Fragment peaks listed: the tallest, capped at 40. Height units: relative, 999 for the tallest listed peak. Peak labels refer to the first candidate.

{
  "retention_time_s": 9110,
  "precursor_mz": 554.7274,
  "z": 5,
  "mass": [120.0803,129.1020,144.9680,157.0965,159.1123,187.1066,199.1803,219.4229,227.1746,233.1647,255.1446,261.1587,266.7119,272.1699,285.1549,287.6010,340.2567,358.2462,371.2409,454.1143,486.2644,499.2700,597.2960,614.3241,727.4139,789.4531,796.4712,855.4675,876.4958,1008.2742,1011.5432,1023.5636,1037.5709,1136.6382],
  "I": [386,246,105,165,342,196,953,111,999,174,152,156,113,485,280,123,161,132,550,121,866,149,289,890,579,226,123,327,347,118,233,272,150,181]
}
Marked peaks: 272.1699 y2, 371.2409 y3, 486.2644 y4, 614.3241 y5, 727.4139 y6, 855.4675 y7, 1011.5432 y9, 227.1746 b2, 340.2567 b3, 255.1446 y2-NH3, 597.2960 y5-NH3, 199.1803 a2, 129.1020 internal GV-CO, 157.0965 internal GV, 159.1123 internal SV-CO, 187.1066 internal SV, 233.1647 internal LF-CO, 261.1587 internal LF, 285.1549 internal GVQ, 120.0803 imm F
Leading candidate: LLLFSPSVVHLGVPLSVGVQLQDVPR
ID confidence: 0.90
Modified residues: none | Matched intensity: 79% | Bond coverage: 9 of 25 | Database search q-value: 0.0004 | Neutral mass: 2768.601 Da

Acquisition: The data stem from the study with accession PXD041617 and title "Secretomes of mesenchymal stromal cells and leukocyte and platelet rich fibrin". This one is from Homo sapiens. Recorded for this sample: material: L-PRF conditioned medium; extract: conditioned medium, 3 kDa ultrafiltration. The peptides result from digestion with trypsin. Measured on LTQ Orbitrap Elite (HCD).